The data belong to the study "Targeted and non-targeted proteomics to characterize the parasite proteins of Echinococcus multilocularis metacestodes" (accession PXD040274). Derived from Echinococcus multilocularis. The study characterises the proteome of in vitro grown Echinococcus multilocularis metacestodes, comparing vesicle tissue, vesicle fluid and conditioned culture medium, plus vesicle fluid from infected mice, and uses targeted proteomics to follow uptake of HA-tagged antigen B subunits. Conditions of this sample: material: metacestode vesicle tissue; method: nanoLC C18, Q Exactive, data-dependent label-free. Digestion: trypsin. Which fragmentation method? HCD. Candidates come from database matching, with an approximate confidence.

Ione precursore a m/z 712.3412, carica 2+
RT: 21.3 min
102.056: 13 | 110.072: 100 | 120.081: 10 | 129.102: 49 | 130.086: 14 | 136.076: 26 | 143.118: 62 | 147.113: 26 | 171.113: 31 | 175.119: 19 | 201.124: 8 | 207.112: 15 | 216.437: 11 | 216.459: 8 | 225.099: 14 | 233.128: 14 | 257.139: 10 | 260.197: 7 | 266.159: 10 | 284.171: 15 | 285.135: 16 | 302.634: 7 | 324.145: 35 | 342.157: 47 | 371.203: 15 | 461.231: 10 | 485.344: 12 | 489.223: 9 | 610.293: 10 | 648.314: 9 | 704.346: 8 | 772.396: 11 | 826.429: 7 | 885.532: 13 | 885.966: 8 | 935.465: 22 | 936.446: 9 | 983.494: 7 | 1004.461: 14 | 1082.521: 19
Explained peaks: 147.11 = y1 +K, 284.17 = y2 +H, 371.20 = y3 +S, 772.40 = y7, 935.47 = y8 +Y, 1082.52 = y9 +F, 610.29 = y10(2+) +H, 342.16 = b3 +GFH, 489.22 = b4 +F, 129.10 = y1-18, 130.09 = y1-17, 266.16 = y2-18, 324.15 = b3-18, 461.23 = a4, 225.10 = SH internal, 257.14 = FH-28 internal, 285.14 = FH internal, 110.07 = imm(H), 120.08 = imm(F), 136.08 = imm(Y)
Candidate peptides:
1) GFHFYTNSVSHK - firm, 99%
Mods: none
Elemental formula: C66H90N18O18
Calculated mass: 1422.6680 Da
Cleavages seen: 7 of 11
Source protein: pyridoxal 5'-phosphate synthase (A0A068Y2U6)
Species: Echinococcus multilocularis
Precursor neutral mass: 1422.668 Da
Residues whose order the peaks leave open: G1-F2, T6-V9